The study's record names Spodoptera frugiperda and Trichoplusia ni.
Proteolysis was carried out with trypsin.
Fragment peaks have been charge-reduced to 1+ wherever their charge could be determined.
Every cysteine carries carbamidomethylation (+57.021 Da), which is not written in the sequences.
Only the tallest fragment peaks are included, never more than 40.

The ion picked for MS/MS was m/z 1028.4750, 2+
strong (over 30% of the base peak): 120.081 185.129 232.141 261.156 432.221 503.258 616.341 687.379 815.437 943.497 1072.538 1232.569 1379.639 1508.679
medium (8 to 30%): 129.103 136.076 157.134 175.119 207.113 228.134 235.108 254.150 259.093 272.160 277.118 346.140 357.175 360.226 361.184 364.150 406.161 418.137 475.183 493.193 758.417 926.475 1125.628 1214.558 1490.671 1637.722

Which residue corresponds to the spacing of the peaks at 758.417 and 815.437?
The separation is 57.020, consistent with glycine (G) at residue mass 57.021.

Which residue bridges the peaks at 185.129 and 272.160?
gap=87.031; residue=serine (S); residue mass=87.032

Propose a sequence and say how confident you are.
{"ALSFEEFCEQGAALAAEGR": 0.99}

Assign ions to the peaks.
imm. F	120.081
a_2	157.134
y_1	175.119
b_2	185.129
internal SF-CO	207.113
y_2	232.141
internal SF	235.108
b_3-H2O	254.150
internal EE	259.093
b_3	272.160
internal FE	277.118
internal SFE-H2O	346.140
y_3	361.184
internal SFE	364.150
internal FEE	406.161
internal CEQ	418.137
y_4	432.221
internal SFEE	493.193
y_5	503.258
y_6	616.341
y_7	687.379
y_8	758.417
y_9	815.437
y_10-NH3	926.475
y_10	943.497
y_11	1072.538
y_12-H2O	1214.558
y_12	1232.569
y_13	1379.639
y_14-H2O	1490.671
y_14	1508.679
y_15	1637.722

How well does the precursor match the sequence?
The m/z should be 1028.4757 in theory, so the error is -0.6 ppm.